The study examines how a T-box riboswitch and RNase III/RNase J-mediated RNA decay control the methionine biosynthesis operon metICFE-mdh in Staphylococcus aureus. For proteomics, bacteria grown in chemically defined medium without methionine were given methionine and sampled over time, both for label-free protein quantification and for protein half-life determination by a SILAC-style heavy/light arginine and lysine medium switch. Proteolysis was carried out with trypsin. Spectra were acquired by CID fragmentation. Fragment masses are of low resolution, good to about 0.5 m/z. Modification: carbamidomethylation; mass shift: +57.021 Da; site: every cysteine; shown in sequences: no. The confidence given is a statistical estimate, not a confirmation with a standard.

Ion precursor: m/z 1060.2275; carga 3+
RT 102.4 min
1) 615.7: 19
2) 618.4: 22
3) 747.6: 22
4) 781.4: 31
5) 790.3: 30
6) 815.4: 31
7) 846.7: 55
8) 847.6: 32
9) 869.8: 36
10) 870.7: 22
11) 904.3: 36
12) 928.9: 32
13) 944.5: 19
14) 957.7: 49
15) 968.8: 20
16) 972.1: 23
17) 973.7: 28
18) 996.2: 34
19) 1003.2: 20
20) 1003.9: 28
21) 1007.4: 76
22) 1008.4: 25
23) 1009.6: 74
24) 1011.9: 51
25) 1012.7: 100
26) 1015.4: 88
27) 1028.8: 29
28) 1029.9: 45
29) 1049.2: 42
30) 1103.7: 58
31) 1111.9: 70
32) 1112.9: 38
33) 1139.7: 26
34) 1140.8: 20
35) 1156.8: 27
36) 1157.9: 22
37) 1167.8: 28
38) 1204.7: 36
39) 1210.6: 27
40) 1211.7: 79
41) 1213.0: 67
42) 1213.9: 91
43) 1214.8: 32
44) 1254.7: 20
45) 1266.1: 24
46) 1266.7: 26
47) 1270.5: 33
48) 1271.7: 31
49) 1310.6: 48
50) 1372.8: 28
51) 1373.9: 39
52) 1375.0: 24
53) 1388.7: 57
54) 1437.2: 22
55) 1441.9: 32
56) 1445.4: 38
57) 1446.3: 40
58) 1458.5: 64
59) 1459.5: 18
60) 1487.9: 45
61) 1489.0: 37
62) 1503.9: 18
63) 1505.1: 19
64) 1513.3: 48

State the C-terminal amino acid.
Lysine, written K.

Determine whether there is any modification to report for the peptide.
Yes. Mods: a heavy SILAC label on K1, a heavy SILAC label on K27 and a heavy SILAC label on K28.

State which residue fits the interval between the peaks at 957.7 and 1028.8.
The spacing of 71.1 matches alanine (A), whose residue mass is 71.0.

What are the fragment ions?
957.7 = y8 | 1028.8 = y9 +A | 1156.8 = y10 +Q | 1372.8 = y12 +TD | 1487.9 = y13 +D | 869.8 = y15 2+ +HL | 1007.4 = y18 2+ +AGF | 1213.0 = y22 2+ | 1270.5 = y23 2+ +N | 1441.9 = b13 | 790.3 = b14 2+ +H | 846.7 = b15 2+ +L | 904.3 = b16 2+ +D | 1011.9 = b18 2+ +TD | 1111.9 = b20 2+ +QA | 1266.1 = b23 2+ +PVL | 1388.7 = b25 2+ +DE | 1139.7 = y10-NH3 | 1254.7 = y11-NH3 | 1503.9 = b27-H2O 2+ | 1140.8 = y10-NH3 M+1 | 1157.9 = y10 M+1 | 1489.0 = y13 M+1

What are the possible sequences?
#1 K(+8)QFNNNPTTIAGFHLDTDQAPVLDELK(+8)K(+8) - very strong

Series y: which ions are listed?
y8, y9, y10, y12, y13, y15, y18, y22 and y23.

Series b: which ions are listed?
b13, b14, b15, b16, b18, b20, b23 and b25.

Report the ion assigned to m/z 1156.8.
Identity of m/z 1156.8: y10 - the last 10 residues (QAPVLDELKK), charge 1+.

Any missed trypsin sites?
It has none.